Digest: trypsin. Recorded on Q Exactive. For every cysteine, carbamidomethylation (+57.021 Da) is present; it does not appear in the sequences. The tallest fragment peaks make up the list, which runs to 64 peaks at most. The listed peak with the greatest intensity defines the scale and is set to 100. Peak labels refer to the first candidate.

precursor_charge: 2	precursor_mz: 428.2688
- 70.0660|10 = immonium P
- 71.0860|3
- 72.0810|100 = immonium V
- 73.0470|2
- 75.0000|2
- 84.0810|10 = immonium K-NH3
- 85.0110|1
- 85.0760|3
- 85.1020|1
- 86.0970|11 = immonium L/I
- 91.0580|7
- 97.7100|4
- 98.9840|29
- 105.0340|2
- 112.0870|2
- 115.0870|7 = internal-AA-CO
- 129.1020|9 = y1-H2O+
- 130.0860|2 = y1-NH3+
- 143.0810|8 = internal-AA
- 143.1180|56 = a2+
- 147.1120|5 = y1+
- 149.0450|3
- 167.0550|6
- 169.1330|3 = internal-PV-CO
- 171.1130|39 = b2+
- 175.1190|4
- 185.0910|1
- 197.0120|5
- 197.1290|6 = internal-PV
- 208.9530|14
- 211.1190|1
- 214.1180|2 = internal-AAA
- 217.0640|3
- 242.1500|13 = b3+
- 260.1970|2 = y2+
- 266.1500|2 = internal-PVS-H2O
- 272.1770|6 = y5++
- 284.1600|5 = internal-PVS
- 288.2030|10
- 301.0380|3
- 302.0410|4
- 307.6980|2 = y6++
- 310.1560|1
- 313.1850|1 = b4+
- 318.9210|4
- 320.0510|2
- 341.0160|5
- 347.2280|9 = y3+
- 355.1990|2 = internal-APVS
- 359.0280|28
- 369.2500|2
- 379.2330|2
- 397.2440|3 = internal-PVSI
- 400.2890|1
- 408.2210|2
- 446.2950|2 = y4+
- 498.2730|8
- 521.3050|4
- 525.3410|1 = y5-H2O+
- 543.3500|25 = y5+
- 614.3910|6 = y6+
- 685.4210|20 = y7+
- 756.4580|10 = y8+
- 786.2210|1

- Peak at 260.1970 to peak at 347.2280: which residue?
  Gap: 87.0310 | Match: serine (S) | Residue mass: 87.0320

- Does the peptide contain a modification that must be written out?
  No, none.

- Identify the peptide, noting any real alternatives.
  VAAAPVSIK
Assignment confidence: 99%